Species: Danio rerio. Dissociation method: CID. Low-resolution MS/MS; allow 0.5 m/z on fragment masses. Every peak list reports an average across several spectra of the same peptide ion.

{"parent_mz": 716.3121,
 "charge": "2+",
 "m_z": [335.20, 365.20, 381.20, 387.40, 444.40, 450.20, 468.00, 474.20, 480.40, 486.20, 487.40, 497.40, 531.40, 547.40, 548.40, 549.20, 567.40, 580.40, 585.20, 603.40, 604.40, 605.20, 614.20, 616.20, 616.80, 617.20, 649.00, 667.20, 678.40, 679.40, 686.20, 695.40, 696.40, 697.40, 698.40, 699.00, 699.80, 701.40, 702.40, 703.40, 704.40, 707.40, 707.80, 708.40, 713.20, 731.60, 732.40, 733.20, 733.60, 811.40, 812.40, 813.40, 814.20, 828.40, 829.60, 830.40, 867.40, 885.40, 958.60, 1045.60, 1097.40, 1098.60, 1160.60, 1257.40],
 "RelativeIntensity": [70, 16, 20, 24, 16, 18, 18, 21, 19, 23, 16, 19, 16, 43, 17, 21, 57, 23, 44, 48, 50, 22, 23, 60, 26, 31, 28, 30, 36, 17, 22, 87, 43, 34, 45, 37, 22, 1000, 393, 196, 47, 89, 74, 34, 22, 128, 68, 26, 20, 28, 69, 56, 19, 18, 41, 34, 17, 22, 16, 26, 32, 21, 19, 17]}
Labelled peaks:
y2: 335.20
y4: 547.40
y5: 604.40
y6: 701.40
y7: 829.60
y9: 1045.60
b4: 387.40
b6: 603.40
b7: 731.60
b9: 885.40
y7-NH3: 812.40
precursor-H2O^2+: 707.40
y4 isotope: 548.40
y6 isotope: 702.40
b7 isotope: 732.40
Proposed peptide: VTADSEQPGPDC[Carbamidomethyl]R, probability 0.99
Modifications: carbamidomethylation on C12 | Calculated mass: 1430.6096 Da | Backbone bonds with an ion: 6 of 12